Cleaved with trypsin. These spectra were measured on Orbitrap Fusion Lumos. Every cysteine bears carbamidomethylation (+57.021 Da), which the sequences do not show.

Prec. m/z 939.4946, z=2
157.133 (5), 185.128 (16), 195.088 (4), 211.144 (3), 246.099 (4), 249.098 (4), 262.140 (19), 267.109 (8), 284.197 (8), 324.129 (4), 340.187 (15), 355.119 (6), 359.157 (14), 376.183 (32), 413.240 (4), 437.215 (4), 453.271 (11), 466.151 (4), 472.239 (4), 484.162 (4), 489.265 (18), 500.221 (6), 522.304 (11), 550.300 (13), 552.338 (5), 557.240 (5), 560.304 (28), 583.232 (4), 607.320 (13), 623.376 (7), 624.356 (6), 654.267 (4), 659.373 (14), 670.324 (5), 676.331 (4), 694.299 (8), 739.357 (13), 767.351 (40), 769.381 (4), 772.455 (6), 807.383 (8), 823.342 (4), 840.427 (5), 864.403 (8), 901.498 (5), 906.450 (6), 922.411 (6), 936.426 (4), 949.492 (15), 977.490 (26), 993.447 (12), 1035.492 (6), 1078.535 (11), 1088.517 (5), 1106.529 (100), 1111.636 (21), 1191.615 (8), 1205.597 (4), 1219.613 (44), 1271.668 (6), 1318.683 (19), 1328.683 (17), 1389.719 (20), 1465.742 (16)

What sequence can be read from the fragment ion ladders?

Given a precursor m/z of 939.4946 and a charge of 2+, the neutral mass equals 1876.975 Da.

y ladder (C-terminus first), start = water + proton (19.018):
y2 262.140: +243.122 = possibly D + K, or R + S (order not shown)
y3 376.183: +114.043 = N
y4 489.265: +113.082 = L/I
y5 560.304: +71.039 = A
y6 659.373: +99.069 = V
y7 772.455: +113.082 = L/I
y8 901.498: +129.043 = E
y10 1111.636: +210.138 = possibly L/I + P (order not shown)
y11 1271.668: +160.032 = C(+57.02)
y12 1328.683: +57.015 = G
y13 1465.742: +137.059 = H
Step from the final y ion to the whole peptide (MH+): 412.24 = an open gap

Reading from the N-terminal end, the b series starts at a proton (1.007):
b2 185.128: +184.121 = possibly A + L/I (order not shown)
b3 284.197: +99.069 = V
b4 413.240: +129.043 = E
b5 550.300: +137.060 = H
b6 607.320: +57.020 = G
b7 767.351: +160.031 = C(+57.02)
b8 864.403: +97.052 = P
b9 977.490: +113.087 = L/I
b10 1106.529: +129.039 = E
b11 1219.613: +113.084 = L/I
b12 1318.683: +99.070 = V
b13 1389.719: +71.036 = A

These singly charged ions give only part of the sequence: <184.121>VEHGCPLELVALN<243.122>. Read L as L or I.

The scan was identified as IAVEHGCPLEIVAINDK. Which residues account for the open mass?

IA accounts for the 184.121 gap (calc. 184.121).
DK accounts for the 243.122 gap (calc. 243.122).
Its calculated mass is 1876.972 Da, and the precursor gives 1876.975.

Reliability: 99%
Peak assignments: a2 157.133 | b2 185.128 | int. HG 195.088 | int. PL 211.144 | int. EH-H2O 249.098 | y2 262.140 | int. EH 267.109 | b3 284.197 | int. EHG 324.129 | int. PLE 340.187 | int. HGC 355.119 | y3-NH3 359.157 | y3 376.183 | b4 413.240 | int. AVEH 437.215 | int. PLEI 453.271 | y4-NH3 472.239 | int. EHGC 484.162 | y4 489.265 | int. CPLE 500.221 | a5 522.304 | b5 550.300 | int. PLEIV 552.338 | y5 560.304 | b6 607.320 | int. PLEIVA 623.376 | y6 659.373 | a7 739.357 | b7 767.351 | y7 772.455 | b8 864.403 | y8 901.498 | a9 949.492 | b9 977.490 | a10 1078.535 | b10-H2O 1088.517 | b10 1106.529 | y10 1111.636 | a11 1191.615 | b11 1219.613 | y11 1271.668 | b12 1318.683 | y12 1328.683 | b13 1389.719 | y13 1465.742